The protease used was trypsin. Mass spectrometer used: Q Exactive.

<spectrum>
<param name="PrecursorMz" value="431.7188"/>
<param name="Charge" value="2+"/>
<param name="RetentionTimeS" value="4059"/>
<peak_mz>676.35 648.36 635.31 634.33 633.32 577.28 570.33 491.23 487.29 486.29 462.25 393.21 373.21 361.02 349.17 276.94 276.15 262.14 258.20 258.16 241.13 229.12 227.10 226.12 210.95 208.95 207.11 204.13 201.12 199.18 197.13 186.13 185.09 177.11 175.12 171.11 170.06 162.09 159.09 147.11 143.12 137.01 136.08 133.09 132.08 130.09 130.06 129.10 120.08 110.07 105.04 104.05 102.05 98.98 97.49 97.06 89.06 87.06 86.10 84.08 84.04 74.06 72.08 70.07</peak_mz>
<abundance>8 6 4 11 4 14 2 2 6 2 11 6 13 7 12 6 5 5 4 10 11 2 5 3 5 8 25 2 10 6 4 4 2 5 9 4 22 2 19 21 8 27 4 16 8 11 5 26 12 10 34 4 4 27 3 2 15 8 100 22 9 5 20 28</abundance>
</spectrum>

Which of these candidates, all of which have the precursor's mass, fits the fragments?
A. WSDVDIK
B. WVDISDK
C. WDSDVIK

B: WVDISDK.

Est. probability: 0.99
Fragment ions:
- 72.08: Imm-V
- 84.08: Imm-K-NH3
- 86.10: Imm-L/I
- 129.10: y1-H2O
- 130.09: y1-NH3
- 147.11: y1
- 159.09: Imm-W
- 258.16: a2
- 262.14: y2
- 349.17: y3
- 462.25: y4
- 577.28: y5
- 676.35: y6